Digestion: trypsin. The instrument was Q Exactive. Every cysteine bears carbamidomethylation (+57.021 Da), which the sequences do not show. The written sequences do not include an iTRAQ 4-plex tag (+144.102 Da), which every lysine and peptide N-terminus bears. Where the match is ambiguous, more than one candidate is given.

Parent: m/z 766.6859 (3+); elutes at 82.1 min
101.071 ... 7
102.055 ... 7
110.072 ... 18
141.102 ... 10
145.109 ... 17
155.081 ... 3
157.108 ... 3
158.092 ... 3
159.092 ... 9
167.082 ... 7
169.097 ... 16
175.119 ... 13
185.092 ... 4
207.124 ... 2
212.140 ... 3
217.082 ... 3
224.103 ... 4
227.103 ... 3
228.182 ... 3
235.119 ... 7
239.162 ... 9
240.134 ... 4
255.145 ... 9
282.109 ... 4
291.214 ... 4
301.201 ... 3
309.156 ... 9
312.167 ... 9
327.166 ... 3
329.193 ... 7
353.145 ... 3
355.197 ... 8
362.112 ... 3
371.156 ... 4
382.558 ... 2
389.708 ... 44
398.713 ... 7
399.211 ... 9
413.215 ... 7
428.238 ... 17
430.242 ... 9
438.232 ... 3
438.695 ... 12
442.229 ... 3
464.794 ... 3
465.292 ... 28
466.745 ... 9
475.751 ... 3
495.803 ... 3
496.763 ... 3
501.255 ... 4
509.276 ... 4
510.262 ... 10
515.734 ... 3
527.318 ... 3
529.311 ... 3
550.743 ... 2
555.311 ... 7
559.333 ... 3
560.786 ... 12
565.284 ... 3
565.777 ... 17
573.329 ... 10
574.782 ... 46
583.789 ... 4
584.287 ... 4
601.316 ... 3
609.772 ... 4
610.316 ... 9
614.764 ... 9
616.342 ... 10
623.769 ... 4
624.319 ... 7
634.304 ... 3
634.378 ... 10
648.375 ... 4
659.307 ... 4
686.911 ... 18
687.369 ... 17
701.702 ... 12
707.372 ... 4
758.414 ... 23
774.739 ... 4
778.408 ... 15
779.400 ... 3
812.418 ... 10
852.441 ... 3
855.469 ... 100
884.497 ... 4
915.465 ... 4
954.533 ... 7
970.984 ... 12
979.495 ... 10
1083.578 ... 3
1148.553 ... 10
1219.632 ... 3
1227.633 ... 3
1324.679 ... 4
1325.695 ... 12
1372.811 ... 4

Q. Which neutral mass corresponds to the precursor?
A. 2297.036 Da = 3 × (m/z − 1.00728).

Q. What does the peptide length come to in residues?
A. The peptide is 21 residues long.

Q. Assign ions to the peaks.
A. 101.07 Q immonium, 102.06 E immonium, 145.11 tag ion, 157.11 y1-H2O, 158.09 y1-NH3, 175.12 y1, 240.13 PAA internal, 255.15 y2-NH3, 312.17 y3-NH3, 327.17 PAAS internal, 329.19 y3, 355.20 b6-H3PO4++, 371.16 PGSE internal, 399.21 b3-H3PO4, 413.22 y4-NH3, 428.24 y9++, 430.24 y4, 438.70 b7-H3PO4++, 515.73 b9-H3PO4++, 529.31 y5, 555.31 b4-H3PO4, 616.34 y6, 623.77 b11-H3PO4++, 758.41 y8, 852.44 y18-H3PO4++, 855.47 y9, 954.53 y10, 1083.58 y11, 1227.63 y13, 1324.68 y14

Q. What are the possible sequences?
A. QGS[Phospho]RPGS[Phospho]PGSEVPAASVTGPR
Estimated probability: 99%

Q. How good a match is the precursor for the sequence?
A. Theory gives m/z 766.6848; the error is then +1.5 ppm.